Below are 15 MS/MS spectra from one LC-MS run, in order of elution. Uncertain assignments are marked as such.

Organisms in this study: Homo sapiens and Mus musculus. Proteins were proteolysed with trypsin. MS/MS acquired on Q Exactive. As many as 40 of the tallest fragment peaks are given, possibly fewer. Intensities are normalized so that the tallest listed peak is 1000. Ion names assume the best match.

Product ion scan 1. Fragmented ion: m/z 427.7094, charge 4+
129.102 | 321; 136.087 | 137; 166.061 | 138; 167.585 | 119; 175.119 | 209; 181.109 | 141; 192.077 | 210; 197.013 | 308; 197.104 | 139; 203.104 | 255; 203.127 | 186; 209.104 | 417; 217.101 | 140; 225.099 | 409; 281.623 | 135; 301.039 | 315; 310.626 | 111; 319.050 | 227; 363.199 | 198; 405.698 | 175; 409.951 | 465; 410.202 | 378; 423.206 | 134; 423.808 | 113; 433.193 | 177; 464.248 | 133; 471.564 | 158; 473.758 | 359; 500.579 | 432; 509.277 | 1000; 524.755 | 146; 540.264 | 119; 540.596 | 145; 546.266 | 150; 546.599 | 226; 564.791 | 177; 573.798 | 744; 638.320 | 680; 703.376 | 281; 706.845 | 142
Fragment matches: 175.119 [y1], 363.199 [y3], 464.248 [y4], 703.376 [y7], 473.758 [y9^2], 509.277 [y10^2], 573.798 [y11^2], 638.320 [y12^2], 706.845 [y13^2], 471.564 [y13^3], 500.579 [y14^3], 546.266 [y15^3], 409.951 [y15^4], 209.104 [b2], 433.193 [b4], 217.101 [b4^2], 281.623 [b5^2], 564.791 [y11-18^2], 181.109 [a2], 423.206 [precursor-18^4], 197.104 [int(HS-28)], 225.099 [int(HS)], 410.202 [y15^4 13C], 546.599 [y15^3 13C]
Putative peptide: AHSHEEASRPAATSTR
Match confidence: 99%

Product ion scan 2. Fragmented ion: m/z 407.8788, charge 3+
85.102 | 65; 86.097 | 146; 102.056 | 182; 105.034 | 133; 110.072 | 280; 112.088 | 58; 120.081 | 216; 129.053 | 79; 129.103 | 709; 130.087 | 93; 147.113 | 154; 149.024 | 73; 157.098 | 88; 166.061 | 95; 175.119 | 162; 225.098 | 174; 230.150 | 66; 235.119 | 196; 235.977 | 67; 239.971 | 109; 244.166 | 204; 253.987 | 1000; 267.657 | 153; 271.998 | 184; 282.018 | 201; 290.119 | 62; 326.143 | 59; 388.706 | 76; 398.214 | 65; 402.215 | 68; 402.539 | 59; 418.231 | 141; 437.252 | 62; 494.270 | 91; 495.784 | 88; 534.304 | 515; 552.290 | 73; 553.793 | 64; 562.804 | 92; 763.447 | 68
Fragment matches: 147.113 [y1], 244.166 [y2], 418.231 [y4], 129.103 [y1-18], 130.087 [y1-17], 157.098 [y3-18^2], 102.056 [immonium E], 112.088 [immonium R-17], 120.081 [immonium F]
Putative peptide: RKEENFSSPK
Match confidence: 90%

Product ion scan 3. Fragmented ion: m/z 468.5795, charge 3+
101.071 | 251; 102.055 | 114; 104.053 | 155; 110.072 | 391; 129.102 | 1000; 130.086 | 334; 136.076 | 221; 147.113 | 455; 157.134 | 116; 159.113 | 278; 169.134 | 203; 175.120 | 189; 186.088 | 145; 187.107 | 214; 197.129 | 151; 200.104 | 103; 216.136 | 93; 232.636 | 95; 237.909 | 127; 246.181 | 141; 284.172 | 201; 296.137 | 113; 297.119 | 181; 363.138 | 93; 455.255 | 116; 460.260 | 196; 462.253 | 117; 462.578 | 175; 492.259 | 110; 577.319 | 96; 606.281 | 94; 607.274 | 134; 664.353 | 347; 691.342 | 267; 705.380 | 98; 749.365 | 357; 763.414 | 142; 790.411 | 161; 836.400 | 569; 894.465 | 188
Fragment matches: 147.113 [y1], 284.172 [y2], 577.319 [y5], 664.353 [y6], 763.414 [y7], 894.465 [y8], 186.088 [b2], 129.102 [y1-18], 130.086 [y1-17], 296.137 [b3-18], 297.119 [b3-17], 492.259 [b5-18], 101.071 [a1], 462.578 [precursor-18^3], 104.053 [immonium M], 110.072 [immonium H]
Putative peptide: QGQPVMVSGVHHK
Match confidence: 98%

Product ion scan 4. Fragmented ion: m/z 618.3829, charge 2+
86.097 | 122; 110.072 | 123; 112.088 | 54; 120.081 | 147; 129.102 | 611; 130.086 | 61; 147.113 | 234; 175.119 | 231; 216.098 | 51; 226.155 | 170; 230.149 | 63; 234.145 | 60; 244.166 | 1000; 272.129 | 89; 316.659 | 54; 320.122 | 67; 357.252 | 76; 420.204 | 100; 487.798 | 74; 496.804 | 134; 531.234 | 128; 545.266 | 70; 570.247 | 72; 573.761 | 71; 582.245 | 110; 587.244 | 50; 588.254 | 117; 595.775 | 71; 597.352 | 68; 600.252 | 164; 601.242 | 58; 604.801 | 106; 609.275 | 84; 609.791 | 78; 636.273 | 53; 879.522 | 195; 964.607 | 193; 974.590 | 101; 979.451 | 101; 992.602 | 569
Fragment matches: 147.113 [y1], 244.166 [y2], 357.252 [y3], 597.352 [b6], 879.522 [b9], 992.602 [b10], 496.804 [b10^2], 129.102 [y1-18], 130.086 [y1-17], 226.155 [y2-18], 974.590 [b10-18], 487.798 [b10-18^2], 964.607 [a10], 86.097 [immonium L/I], 112.088 [immonium R-17]
Putative peptide: AAALRNPGKIPK
Match confidence: 90%

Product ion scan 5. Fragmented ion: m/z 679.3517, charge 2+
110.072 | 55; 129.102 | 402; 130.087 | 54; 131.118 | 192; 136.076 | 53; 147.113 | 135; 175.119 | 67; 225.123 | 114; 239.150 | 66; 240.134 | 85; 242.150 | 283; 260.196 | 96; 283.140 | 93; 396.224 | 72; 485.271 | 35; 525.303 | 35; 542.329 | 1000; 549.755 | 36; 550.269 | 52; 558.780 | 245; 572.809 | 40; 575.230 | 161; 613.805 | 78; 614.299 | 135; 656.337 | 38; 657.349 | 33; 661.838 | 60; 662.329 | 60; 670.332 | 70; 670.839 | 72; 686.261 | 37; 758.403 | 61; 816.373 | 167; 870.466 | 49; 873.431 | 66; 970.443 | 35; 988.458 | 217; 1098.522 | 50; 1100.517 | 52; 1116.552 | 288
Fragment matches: 147.113 [y1], 260.196 [y2], 542.329 [y5], 758.403 [y7], 873.431 [y8], 988.458 [y9], 1116.552 [y10], 558.780 [y10^2], 242.150 [b2], 485.271 [b4], 816.373 [b7], 970.443 [b9], 549.755 [b10^2], 129.102 [y1-18], 130.087 [y1-17], 525.303 [y5-17], 550.269 [y10-17^2], 613.805 [y11-18^2], 614.299 [y11-17^2], 225.123 [b2-17], 670.839 [precursor-17^2], 283.140 [int(PGQ)], 396.224 [int(PGQL)]
Putative peptide: LQKDDTDPGQLK
Match confidence: 99%

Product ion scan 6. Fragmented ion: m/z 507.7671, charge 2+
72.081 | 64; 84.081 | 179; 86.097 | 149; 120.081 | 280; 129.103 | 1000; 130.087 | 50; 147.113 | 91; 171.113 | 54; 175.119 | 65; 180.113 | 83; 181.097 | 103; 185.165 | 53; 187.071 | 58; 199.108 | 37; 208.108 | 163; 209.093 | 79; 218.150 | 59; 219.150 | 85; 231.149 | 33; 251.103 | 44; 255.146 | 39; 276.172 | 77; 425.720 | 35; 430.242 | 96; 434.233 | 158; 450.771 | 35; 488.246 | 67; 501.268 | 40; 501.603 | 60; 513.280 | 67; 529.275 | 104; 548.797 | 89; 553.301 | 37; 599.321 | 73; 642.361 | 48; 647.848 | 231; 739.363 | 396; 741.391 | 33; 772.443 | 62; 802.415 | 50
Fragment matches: 147.113 [y1], 218.150 [y2], 553.301 [y5], 739.363 [y7], 434.233 [y8^2], 276.172 [b2], 129.103 [y1-18], 130.087 [y1-17], 425.720 [y8-17^2], 84.081 [immonium K-17], 120.081 [immonium F]
Putative peptide: FKGETSFAK
Match confidence: 99%

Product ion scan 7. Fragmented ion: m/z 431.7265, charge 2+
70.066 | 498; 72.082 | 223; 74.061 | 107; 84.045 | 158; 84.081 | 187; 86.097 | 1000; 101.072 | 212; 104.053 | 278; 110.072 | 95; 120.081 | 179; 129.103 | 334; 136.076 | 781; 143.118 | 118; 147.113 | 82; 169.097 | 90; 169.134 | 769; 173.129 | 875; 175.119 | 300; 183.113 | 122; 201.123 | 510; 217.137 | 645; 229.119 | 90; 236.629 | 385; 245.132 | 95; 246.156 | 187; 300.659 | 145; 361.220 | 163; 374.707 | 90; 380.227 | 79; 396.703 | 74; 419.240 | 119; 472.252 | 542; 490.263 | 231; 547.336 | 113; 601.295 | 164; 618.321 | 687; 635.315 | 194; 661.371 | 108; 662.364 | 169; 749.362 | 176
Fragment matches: 175.119 [y1], 361.220 [y3], 490.263 [y4], 618.321 [y5], 749.362 [y6], 245.132 [b2], 472.252 [y4-18], 236.629 [y4-18^2], 601.295 [y5-17], 300.659 [y5-18^2], 217.137 [a2], 72.082 [immonium V], 84.045 [immonium E-18], 86.097 [immonium L/I], 101.072 [immonium Q], 104.053 [immonium M]
Putative peptide: LMQESVR
Match confidence: 99%

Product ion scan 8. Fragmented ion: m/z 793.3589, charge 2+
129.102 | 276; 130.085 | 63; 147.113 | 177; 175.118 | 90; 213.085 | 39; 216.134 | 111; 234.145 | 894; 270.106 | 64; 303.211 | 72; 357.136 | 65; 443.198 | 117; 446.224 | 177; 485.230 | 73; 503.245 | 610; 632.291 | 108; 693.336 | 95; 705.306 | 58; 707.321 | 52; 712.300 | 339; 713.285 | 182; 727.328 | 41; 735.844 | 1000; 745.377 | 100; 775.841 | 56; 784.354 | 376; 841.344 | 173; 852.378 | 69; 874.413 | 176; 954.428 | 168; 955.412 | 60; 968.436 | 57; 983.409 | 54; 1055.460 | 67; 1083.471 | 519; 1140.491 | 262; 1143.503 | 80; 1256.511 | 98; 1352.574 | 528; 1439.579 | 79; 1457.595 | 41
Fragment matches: 147.113 [y1], 234.145 [y2], 446.224 [y4], 503.245 [y5], 632.291 [y6], 745.377 [y7], 874.413 [y8], 735.844 [y15^2], 443.198 [b5], 712.300 [b8], 841.344 [b9], 954.428 [b10], 1083.471 [b11], 1140.491 [b12], 1352.574 [b14], 129.102 [y1-18], 130.085 [y1-17], 216.134 [y2-18], 485.230 [y5-18], 727.328 [y15-17^2], 784.354 [precursor-18^2], 213.085 [int(PD)], 270.106 [int(GPD)]
Putative peptide: DGGGRGPDELEGPDSK
Match confidence: 99%

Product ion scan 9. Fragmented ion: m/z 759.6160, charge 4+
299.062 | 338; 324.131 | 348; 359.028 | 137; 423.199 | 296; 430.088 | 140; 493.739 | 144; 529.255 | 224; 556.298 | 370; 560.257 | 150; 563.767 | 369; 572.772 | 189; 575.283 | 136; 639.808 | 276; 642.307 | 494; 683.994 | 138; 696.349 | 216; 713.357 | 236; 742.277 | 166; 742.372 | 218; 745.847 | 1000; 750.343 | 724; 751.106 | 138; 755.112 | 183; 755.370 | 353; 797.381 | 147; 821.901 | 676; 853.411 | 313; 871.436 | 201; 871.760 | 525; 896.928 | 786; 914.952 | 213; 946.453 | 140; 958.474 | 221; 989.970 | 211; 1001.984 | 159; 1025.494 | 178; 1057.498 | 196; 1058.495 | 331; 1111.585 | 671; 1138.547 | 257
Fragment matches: 575.283 [y10^2], 639.808 [y11^2], 745.847 [y13^2], 853.411 [y15^2], 896.928 [y16^2], 946.453 [y17^2], 989.970 [y18^2], 1025.494 [y19^2], 683.994 [y19^3], 1138.547 [y21^2], 871.760 [y24^3], 324.131 [b3], 423.199 [b4], 560.257 [b5], 493.739 [b9^2], 1057.498 [b10], 529.255 [b10^2], 572.772 [b11^2], 821.901 [b16^2], 742.372 [b7-18], 563.767 [b11-18^2], 755.112 [precursor-18^4], 755.370 [precursor-17^4]
Putative peptide: GEHVHSLPEASVSSKPDEGRTEQSSQTR
Match confidence: 90%

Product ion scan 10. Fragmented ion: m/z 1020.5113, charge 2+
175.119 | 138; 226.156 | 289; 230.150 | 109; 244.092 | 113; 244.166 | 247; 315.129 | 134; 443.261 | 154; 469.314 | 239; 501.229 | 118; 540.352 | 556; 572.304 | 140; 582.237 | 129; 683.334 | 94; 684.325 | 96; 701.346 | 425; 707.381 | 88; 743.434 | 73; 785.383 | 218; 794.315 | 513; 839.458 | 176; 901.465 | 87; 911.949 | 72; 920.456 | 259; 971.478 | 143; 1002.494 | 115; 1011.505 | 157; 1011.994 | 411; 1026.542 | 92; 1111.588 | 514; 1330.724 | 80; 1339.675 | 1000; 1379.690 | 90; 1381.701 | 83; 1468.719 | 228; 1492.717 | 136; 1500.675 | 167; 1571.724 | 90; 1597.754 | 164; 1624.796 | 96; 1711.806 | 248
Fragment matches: 244.166 [y2], 469.314 [y4], 540.352 [y5], 1026.542 [y9], 1339.675 [y12], 1468.719 [y13], 1597.754 [y14], 1711.806 [y15], 920.456 [y16^2], 443.261 [b4], 572.304 [b5], 701.346 [b6], 1500.675 [b13], 226.156 [y2-18], 683.334 [b6-18], 684.325 [b6-17], 1011.505 [precursor-18^2], 1011.994 [precursor-17^2], 230.150 [int(TK)], 244.092 [int(NE)], 501.229 [int(KNEE)]
Putative peptide: VTKNEEPSEEEIDAPKPK
Match confidence: 99%

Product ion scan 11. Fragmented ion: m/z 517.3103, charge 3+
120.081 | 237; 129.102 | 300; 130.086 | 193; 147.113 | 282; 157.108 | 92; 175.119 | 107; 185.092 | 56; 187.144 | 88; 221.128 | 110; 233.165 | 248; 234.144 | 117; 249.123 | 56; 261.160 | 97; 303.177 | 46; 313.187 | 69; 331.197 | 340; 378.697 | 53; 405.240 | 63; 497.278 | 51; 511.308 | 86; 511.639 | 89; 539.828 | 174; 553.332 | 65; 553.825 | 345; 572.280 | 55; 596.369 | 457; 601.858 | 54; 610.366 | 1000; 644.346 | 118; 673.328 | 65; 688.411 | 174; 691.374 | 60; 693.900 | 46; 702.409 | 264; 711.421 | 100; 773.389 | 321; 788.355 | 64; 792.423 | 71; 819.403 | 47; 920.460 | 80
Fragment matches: 147.113 [y1], 234.144 [y2], 331.197 [y3], 405.240 [b8^2], 497.278 [b10^2], 553.825 [b11^2], 610.366 [b12^2], 702.409 [b14^2], 129.102 [y1-18], 130.086 [y1-17], 313.187 [y3-18], 688.411 [y14-18^2], 601.858 [b12-17^2], 693.900 [b14-17^2], 511.308 [precursor-18^3], 511.639 [precursor-17^3], 185.092 [int(PS)]
Putative peptide: RPAVASARPSILPSK
Match confidence: 90%

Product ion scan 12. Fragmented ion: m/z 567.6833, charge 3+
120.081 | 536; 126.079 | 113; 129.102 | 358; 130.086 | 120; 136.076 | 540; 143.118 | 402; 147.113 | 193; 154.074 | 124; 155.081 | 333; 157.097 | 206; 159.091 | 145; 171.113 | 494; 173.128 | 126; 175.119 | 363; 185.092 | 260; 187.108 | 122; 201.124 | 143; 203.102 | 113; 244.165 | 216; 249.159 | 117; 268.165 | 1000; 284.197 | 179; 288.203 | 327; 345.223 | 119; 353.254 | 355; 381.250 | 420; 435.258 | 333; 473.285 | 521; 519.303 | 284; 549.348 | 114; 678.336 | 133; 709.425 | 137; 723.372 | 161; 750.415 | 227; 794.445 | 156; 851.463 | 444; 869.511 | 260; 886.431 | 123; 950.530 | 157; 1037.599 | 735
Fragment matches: 147.113 [y1], 244.165 [y2], 869.511 [y8], 435.258 [y8^2], 1037.599 [y10], 519.303 [y10^2], 709.425 [y14^2], 473.285 [y14^3], 171.113 [b2], 284.197 [b3], 381.250 [b4], 129.102 [y1-18], 130.086 [y1-17], 143.118 [a2], 353.254 [a4], 268.165 [int(LPG)]
Putative peptide: GLLPGLLPAPADKLTPK
Match confidence: 90%

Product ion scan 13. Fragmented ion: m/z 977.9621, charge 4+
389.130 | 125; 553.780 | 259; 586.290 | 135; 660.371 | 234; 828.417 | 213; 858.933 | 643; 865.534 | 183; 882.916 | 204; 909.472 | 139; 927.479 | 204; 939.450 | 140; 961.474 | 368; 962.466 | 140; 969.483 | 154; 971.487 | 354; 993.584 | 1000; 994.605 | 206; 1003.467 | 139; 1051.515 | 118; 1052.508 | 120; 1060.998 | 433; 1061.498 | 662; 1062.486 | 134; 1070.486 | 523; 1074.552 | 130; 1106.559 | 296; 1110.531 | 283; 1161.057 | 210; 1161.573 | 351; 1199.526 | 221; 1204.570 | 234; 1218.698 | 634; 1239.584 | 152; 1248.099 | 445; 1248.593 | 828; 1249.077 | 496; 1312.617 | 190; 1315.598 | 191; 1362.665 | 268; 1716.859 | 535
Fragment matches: 586.290 [y5], 1070.486 [y10], 1199.526 [y11], 1312.617 [y12], 882.916 [y16^2], 939.450 [y17^2], 1003.467 [y18^2], 1060.998 [y19^2], 1110.531 [y20^2], 1161.057 [y21^2], 1204.570 [y22^2], 1248.099 [y23^2], 828.417 [b7], 927.479 [b8], 1315.598 [b12], 1239.584 [y23-17^2], 909.472 [b8-18], 389.130 [int(SEDG)], 1061.498 [y19^2 13C], 1248.593 [y23^2 13C]
Putative peptide: ITIQENEVSEDGVSSTVDQLSDIHIEPGTNDSQHSK
Match confidence: 90%

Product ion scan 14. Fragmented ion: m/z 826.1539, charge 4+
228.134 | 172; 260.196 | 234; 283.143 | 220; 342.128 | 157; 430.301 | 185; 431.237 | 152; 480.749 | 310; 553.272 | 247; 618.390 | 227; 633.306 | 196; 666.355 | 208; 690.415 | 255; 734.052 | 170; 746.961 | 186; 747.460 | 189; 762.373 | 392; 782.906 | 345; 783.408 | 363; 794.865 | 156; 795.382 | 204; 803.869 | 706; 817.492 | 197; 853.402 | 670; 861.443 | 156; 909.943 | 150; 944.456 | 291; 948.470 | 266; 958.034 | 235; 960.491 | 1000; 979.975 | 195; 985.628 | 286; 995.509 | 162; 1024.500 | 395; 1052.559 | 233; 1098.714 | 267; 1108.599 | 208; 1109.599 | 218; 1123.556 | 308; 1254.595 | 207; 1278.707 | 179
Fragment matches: 431.237 [y3], 960.491 [y8], 480.749 [y8^2], 1123.556 [y9], 1254.595 [y10], 633.306 [b11^2], 803.869 [b14^2], 853.402 [b15^2], 909.943 [b16^2], 1024.500 [b19^2], 553.272 [y9-18^2], 794.865 [b14-18^2], 944.456 [b17-18^2], 979.975 [b18-18^2], 342.128 [int(PED)]
Putative peptide: ELVDRHGEEVTPEDVLSAAMYPDVFAHFK
Match confidence: 90%
Likely also present: SALSGHLETVILGLLK/2 at m/z 825.99, with 260.196 [y2], 430.301 [y4], 666.355 [b7], 985.628 [y9], 995.509 [b10], 1098.714 [y10], 1108.599 [b11], 1278.707 [b13]

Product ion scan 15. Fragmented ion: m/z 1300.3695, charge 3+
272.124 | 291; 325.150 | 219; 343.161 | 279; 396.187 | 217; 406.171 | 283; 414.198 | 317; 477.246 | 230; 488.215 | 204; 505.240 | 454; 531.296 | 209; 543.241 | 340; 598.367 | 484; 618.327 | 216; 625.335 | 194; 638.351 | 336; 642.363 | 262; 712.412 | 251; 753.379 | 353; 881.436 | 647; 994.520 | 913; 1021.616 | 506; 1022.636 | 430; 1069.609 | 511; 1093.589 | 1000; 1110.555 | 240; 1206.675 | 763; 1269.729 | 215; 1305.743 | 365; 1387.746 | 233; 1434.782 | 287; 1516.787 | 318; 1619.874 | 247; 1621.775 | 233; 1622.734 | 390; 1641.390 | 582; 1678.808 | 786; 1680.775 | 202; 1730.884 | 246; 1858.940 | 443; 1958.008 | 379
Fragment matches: 531.296 [y5], 1069.609 [y10], 1269.729 [y12], 1641.390 [y31^2], 406.171 [b4], 505.240 [b5], 618.327 [b6], 1434.782 [b14], 488.215 [b5-17], 477.246 [a5]
Putative peptide: NSFGVIPSTPLAIHTPLMPNQSIDVSLPLNTLGPVMK
Match confidence: 60%
Likely also present: EAAAAEPPRENGLDEAGPGDETTGQEVIVIQDTGFSVK/3 at m/z 1299.96, with 272.124 [b3], 343.161 [b4], 414.198 [b5], 543.241 [b6], 638.351 [y6], 753.379 [y7], 881.436 [y8], 994.520 [y9], 1093.589 [y10], 1206.675 [y11], 1305.743 [y12], 1619.874 [y15]